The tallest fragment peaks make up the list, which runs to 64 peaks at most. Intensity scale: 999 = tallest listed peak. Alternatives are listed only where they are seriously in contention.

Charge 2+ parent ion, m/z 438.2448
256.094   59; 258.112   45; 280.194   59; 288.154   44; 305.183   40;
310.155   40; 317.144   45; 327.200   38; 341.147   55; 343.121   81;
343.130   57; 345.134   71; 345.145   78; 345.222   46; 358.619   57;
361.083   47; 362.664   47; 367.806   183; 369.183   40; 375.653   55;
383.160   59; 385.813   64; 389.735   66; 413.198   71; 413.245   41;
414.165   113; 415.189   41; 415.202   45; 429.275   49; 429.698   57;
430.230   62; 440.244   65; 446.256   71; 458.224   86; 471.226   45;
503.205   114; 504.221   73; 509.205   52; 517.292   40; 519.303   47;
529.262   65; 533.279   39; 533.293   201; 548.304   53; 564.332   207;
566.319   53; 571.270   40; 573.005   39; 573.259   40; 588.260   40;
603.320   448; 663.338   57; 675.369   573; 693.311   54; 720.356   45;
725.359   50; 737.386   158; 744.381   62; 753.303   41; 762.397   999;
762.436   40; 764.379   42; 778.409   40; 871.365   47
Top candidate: ISAASDALK (fairly confident, 95%)
Formula: C37H66N10O14
Calculated mass: 874.4760 Da
Share of listed intensity explained: 34%
Backbone bonds with an ion: 4 of 8
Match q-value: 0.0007
Protein match: MerR-family transcriptional regulator (CCNA_02822, A0A0H3CAT0)
Organism: Caulobacter vibrioides
Peak labels:
mz,ion
446.256,y4
533.293,y5
675.369,y7
762.397,y8
430.230,b5
744.381,y8-H2O
317.144,int(SAAS)

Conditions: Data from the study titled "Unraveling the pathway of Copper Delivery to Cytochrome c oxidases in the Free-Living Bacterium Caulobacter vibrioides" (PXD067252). The sample analysed here came from Caulobacter vibrioides NA1000. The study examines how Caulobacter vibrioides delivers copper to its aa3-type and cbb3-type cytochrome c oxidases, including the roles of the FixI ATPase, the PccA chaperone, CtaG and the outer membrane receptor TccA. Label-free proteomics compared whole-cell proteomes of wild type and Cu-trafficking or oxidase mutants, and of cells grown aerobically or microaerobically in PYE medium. Washed cell pellets lysed by pressure disruption with 0.01% SDS; FASP with DTT/iodoacetamide and overnight trypsin digestion; nanoElute C18 25 cm nano-LC coupled to timsTOF Pro, DDA-PASEF, Mascot search. Recorded for this sample: strain: NA1000; material: whole cells. Proteolysis: trypsin. Instrument of acquisition: timsTOF Pro.